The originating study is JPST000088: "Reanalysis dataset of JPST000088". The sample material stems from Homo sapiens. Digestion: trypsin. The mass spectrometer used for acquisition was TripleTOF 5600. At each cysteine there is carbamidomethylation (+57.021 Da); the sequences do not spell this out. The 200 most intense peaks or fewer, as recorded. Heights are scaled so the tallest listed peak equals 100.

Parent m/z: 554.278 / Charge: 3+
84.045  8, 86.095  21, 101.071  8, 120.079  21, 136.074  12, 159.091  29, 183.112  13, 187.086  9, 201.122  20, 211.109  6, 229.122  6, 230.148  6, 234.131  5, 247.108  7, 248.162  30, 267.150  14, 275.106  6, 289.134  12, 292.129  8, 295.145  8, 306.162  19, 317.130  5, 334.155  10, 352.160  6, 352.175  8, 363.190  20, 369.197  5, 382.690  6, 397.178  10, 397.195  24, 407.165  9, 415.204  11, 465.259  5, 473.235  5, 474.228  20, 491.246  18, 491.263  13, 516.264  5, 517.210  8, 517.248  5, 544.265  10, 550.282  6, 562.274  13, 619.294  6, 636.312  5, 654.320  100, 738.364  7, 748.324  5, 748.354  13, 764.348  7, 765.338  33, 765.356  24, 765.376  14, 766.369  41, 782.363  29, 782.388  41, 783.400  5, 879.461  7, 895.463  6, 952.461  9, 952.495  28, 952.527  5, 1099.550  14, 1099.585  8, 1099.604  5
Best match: EVWFFGLQYQDTK (confident, 99%)
Mods: none
Explained intensity: 63%
Backbone bonds with an ion: 10 of 12
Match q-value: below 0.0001
From protein: Moesin (MSN, P26038)
Location: 41-53
Species: Homo sapiens
Order taken from the database: E1-V2, T12-K13
Matched peaks: y_2 (248.162) | y_3 (363.190) | y_4 (491.246) | y_5 (654.320) | y_6 (782.363) | y_7 (895.463) | y_8 (952.461) | y_9 (1099.550) | y_9(2+) (550.282) | b_2 (229.122) | b_3 (415.204) | b_4 (562.274) | b_6 (766.369) | b_7 (879.461) | y_2-H2O (230.148) | y_4-H2O (473.235) | y_4-NH3 (474.228) | y_5-H2O (636.312) | y_6-H2O (764.348) | y_6-NH3 (765.338) | y_6-H2O(2+) (382.690) | b_2-H2O (211.109) | b_3-H2O (397.195) | b_4-H2O (544.265) | b_6-H2O (748.354) | a_2 (201.122) | internal FFGL (465.259) | Imm-E-H2O (84.045) | Imm-L/I (86.095) | Imm-Q (101.071) | Imm-F (120.079) | Imm-Y (136.074) | Imm-W (159.091)